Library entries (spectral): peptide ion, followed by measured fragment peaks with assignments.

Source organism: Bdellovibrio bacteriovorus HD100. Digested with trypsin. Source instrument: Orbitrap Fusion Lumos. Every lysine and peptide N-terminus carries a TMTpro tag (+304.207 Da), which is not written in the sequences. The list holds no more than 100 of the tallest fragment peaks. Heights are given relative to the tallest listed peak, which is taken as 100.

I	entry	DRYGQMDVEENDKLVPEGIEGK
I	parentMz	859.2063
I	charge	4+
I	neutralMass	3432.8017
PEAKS
226.814, 15
226.830, 12
230.170, 5
232.177, 4
233.179, 5
284.123, 6 = int. PEG
305.215, 10 = cleaved tag
323.226, 3
346.030, 2
348.258, 2
369.213, 5
376.251, 5
388.288, 8
390.148, 2
397.209, 2 = int. PEGI
420.240, 3 = b1
451.320, 11 = y1
462.745, 2 = b5 2+
475.337, 3
508.339, 22 = y2
517.295, 12 = y7 2+
532.341, 6
533.344, 9
578.809, 6
585.779, 31 = b7 2+
592.810, 5
614.379, 3
619.381, 3
637.382, 27 = y3
646.384, 10
647.386, 20
649.351, 3
664.437, 2
677.491, 3
699.833, 10 = b9 2+
718.460, 15
730.363, 31 = b13 3+
745.451, 19
746.454, 100
759.059, 15
768.057, 76 = b14 3+
792.081, 11
801.080, 63 = b15 3+
807.488, 20 = y5
850.453, 50
878.890, 24 = b12 2+
907.457, 3 = b5-NH3
919.961, 3
933.481, 3
936.528, 6 = y6
954.057, 3 = y12 2+
991.985, 3
1033.582, 87 = y7
1071.513, 9
1091.893, 25
1095.542, 9
1107.055, 6
1120.551, 8
1123.059, 7
1132.641, 9 = y8
1151.587, 15 = b14 2+
1170.551, 8 = b7
1201.117, 19 = b15 2+
1314.172, 3 = b17 2+
1398.663, 3 = b9
1399.696, 2
1538.762, 3
1540.754, 3
1547.736, 3
1556.258, 3
1557.787, 6
1560.297, 4
1562.783, 5
1756.779, 6 = b12
2208.477, 3
2241.079, 2
2343.486, 3
2981.412, 5
2982.128, 8
Confidence: confident

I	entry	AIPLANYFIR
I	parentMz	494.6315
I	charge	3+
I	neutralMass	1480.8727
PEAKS
175.119, 11 = y1
183.149, 7
185.080, 8
203.091, 9
211.118, 5
226.811, 10
226.828, 27
230.169, 3
239.114, 3
240.098, 6
242.149, 3
288.203, 3 = y2
293.697, 5
304.129, 3
305.215, 5 = cleaved tag
313.126, 3
323.224, 4
331.138, 21
348.258, 4 = a1
349.150, 6 = int. ANY
359.237, 4
376.251, 45 = b1
395.145, 3
425.182, 6 = int. NYF
435.270, 11 = y3
461.340, 5 = a2
475.320, 6
477.256, 5
485.768, 9
487.298, 13
489.335, 100 = b2
535.335, 7
574.384, 7
591.881, 5
598.334, 7 = y4
600.381, 8
645.425, 8
695.352, 4 = y5-NH3
698.472, 3
699.473, 5 = b4
712.376, 15 = y5
722.458, 6
728.469, 4
731.423, 11
745.376, 4
746.475, 9
766.387, 4 = y6-NH3
783.413, 25 = y6
896.493, 6 = y7
993.545, 3 = y8
1152.390, 4
Confidence: confident

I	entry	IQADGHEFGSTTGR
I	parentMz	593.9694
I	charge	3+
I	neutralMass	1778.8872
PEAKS
110.071, 56 = immonium H
215.114, 3 = y2-NH3
226.817, 8
230.170, 6
232.140, 3 = y2
233.179, 3
249.098, 2 = int. HE-H2O
267.108, 6 = int. HE
273.681, 6
285.009, 3
305.214, 8 = cleaved tag
316.160, 4 = y3-NH3
323.226, 4
324.129, 7 = int. GHE
333.186, 5 = y3
348.257, 3
355.069, 6
356.070, 7
376.251, 17
390.303, 10 = a1
418.298, 34 = b1
434.235, 6 = y4
440.751, 22
449.756, 60
463.287, 8
463.753, 36 = b6 2+
496.232, 12 = y9 2+
514.277, 10
521.266, 10 = y5
528.274, 32 = b7 2+
546.356, 21 = b2
578.288, 54 = y6
601.809, 5 = b8 2+
617.392, 11 = b3
630.318, 6 = b9 2+
634.419, 3
646.411, 6
664.289, 3
672.800, 6 = y13-H2O 2+
673.291, 8 = y13-NH3 2+
681.331, 3
681.803, 3 = y13 2+
707.346, 5 = y7-H2O
708.330, 4 = y7-NH3
712.343, 8
725.356, 100 = y7
732.420, 44 = b4
788.440, 3
789.441, 78 = b5
809.880, 3
810.377, 8
811.891, 4
836.388, 13 = y8-H2O
854.398, 75 = y8
864.381, 2
926.499, 2 = b6
957.511, 1
991.453, 8 = y9
1025.533, 2
1026.529, 9
1027.458, 2
1029.552, 5
1030.598, 2
1031.572, 5
1032.561, 4
1033.472, 4
1048.478, 17 = y10
1148.679, 1
1163.502, 10 = y11
1216.533, 2 = y12-H2O
1234.542, 11 = y12
1327.577, 1
1344.597, 3 = y13-H2O
1345.576, 5 = y13-NH3
1362.603, 10 = y13
1543.608, 1
Confidence: confident

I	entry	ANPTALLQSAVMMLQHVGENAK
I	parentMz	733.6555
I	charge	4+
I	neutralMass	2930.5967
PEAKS
224.370, 3
226.822, 46
227.173, 3 = int. LL
230.170, 4
231.114, 3 = int. VM
242.149, 6 = int. LQ
243.398, 3
249.097, 5
258.144, 3 = int. SAV
269.124, 3
327.183, 6
335.695, 73
344.701, 13
369.177, 6
370.712, 7
371.214, 100
376.251, 9 = b1
380.218, 23
436.760, 35
451.319, 27 = y1
475.238, 3 = int. VMML
490.293, 32 = b2
493.303, 8
522.356, 21 = y2
529.799, 15 = y7 2+
584.822, 6 = y8-H2O 2+
585.812, 3
591.843, 11
593.827, 6 = y8 2+
600.846, 4
609.317, 3
627.365, 6
636.397, 13 = y3
641.286, 5
650.370, 10 = y9 2+
670.382, 6 = b4-H2O
688.395, 11 = b4
692.925, 6
715.892, 10 = y10 2+
740.354, 8
756.954, 12
758.428, 7
759.430, 70 = b5
781.409, 15 = y11 2+
813.498, 5
822.463, 45 = y5
830.946, 12 = y12 2+
866.465, 7 = y13 2+
872.513, 41 = b6
909.976, 20 = y14 2+
921.530, 17 = y6
956.986, 3
965.005, 3 = y15-H2O 2+
965.495, 12 = y15-NH3 2+
974.513, 6
985.600, 14 = b7
1058.589, 15 = y7
1059.606, 3
1108.522, 3
1169.619, 3 = y8-NH3
1186.640, 5 = y8
1299.739, 3 = y9
1964.398, 3
2340.394, 3
2978.663, 3
2981.451, 11
2982.204, 3
Confidence: confident

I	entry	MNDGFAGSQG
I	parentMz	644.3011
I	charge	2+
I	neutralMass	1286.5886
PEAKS
110.071, 74
204.097, 6 = y2
216.098, 9 = int. AGS
220.093, 4
226.816, 30
226.832, 9
230.170, 17
232.176, 4
233.180, 9
239.114, 11
274.103, 7 = y3-NH3
305.214, 40 = cleaved tag
333.167, 6
348.257, 4
361.675, 7
366.176, 4
376.251, 12
388.287, 25
393.220, 5
393.707, 5
401.721, 15
406.715, 8
415.720, 22
436.254, 14 = b1
451.319, 34
477.299, 8
497.953, 13
498.288, 9
522.354, 28
529.776, 22
548.335, 8
550.297, 11 = b2
552.368, 9
592.325, 74
637.385, 13
649.344, 8
661.418, 9
665.317, 18 = b3
675.362, 13
693.373, 50
718.375, 6
722.344, 100 = b4
724.390, 4
745.412, 6
752.409, 6
790.461, 5
814.954, 4
815.450, 6
815.959, 8
830.433, 7
839.428, 28
840.443, 8
841.418, 31 = a5
869.410, 47 = b5
871.998, 6
912.454, 5 = a6
932.457, 3
940.453, 18 = b6
952.506, 7
968.485, 8
969.487, 10
997.466, 7 = b7
1058.546, 4
1059.559, 5
1066.489, 5 = b8-H2O
1081.561, 4
1082.566, 5
1326.135, 3
Confidence: confident